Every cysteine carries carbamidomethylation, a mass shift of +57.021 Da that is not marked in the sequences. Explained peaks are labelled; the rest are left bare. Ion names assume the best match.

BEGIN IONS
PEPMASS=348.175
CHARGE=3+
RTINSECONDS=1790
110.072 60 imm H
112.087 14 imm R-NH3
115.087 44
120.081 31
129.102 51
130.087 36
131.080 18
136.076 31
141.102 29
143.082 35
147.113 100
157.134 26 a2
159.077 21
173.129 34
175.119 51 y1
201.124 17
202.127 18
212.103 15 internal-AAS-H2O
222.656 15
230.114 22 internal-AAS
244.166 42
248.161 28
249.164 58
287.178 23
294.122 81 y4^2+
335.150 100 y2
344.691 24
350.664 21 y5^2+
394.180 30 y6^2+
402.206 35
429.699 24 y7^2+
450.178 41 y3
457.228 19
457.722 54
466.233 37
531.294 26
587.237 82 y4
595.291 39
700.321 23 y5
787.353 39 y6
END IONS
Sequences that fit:
1) IAASLHDCR (firm, 99%)
PTMs: only the fixed ones | Elemental formula: C42H71N15O14S | Theoretical neutral mass: 1041.5026 Da | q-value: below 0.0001 | Observed mass: 1041.503 Da | Residues whose order the peaks leave open: I1-A2

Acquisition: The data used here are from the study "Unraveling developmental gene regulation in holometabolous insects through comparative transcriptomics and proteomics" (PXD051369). This sample is of Bombyx mori origin. Sample conditions: material: whole animal; time: pupa, day 3 post-pupation; stage: pupa. enzyme=trypsin. Peptides were fragmented with HCD and the spectra were recorded on Orbitrap Exploris 480.